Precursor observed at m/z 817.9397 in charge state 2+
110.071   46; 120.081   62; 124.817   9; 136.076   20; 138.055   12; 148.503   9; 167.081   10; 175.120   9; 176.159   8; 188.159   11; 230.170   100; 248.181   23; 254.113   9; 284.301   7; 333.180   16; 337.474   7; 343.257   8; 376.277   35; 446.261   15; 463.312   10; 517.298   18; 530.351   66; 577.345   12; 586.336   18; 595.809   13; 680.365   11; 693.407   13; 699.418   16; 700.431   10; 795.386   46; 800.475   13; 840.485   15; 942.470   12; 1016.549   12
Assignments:
* 376.277 = y1
* 530.351 = y3
* 693.407 = y4
* 840.485 = y5
* 333.180 = b1
* 446.261 = b2
* 517.298 = b3
* 680.365 = b4
* 795.386 = b5
* 942.470 = b6
* 120.081 = immonium F
* 136.076 = immonium Y
* 230.170 = whole tag
Putative IDs: {"(+229.16)-CLAYDFYPGK(+229.16)": "99%"}
Mods: a TMT 6/10/11-plex tag on the N-terminus and a TMT 6/10/11-plex tag on K10 | Chemical formula: C72[13C]8H117N13[15N]2O19S | Theoretical neutral mass: 1633.8580 Da | Error: +4.2 ppm | Intensity explained: 61% | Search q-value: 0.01 | Protein match: Zinc-alpha-2-glycoprotein (AZGP1, P25311) | Protein's organism: Homo sapiens | Measured neutral mass: 1633.865 Da

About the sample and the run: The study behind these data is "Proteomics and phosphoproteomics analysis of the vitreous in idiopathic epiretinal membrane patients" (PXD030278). This sample is of Homo sapiens origin. Sample conditions: material: vitreous humor. Protease: trypsin. The spectra come from Orbitrap Exploris 480, and fragmentation was by HCD.